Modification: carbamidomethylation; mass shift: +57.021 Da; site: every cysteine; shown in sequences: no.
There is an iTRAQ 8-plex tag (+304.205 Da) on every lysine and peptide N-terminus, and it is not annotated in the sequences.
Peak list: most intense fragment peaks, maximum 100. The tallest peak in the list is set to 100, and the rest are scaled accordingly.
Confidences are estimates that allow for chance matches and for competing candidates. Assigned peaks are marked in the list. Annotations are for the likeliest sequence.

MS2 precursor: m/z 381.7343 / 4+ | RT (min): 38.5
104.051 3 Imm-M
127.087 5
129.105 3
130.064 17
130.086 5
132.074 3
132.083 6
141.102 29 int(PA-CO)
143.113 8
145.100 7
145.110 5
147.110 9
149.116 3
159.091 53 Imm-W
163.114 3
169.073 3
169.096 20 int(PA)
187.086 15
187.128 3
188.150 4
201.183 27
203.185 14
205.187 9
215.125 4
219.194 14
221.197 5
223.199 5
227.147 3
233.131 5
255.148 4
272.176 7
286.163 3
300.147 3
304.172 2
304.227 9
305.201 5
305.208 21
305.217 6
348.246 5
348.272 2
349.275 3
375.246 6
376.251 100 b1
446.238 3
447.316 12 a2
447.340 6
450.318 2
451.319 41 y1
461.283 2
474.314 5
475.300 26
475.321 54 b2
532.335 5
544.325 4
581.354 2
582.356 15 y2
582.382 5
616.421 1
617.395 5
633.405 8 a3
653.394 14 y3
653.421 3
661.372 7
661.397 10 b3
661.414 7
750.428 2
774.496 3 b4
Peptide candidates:
1. AVWLPAMK - very high
Modified residues: only the fixed ones; Chemical formula: C58[13C]14H118N16[15N]2O15S; Error: -4.9 ppm; Share of listed intensity explained: 51%; Bond coverage: 7 of 7; Protein's organism: Felis catus; Observed mass: 1522.908 Da; Order not shown by the fragments: none

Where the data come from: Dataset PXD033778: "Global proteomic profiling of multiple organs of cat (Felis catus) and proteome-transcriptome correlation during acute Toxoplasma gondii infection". The biological source of the sample is Felis catus. Recorded for this sample: time: 7 days post-infection. Digestion: trypsin. Instrument of acquisition: TripleTOF 5600.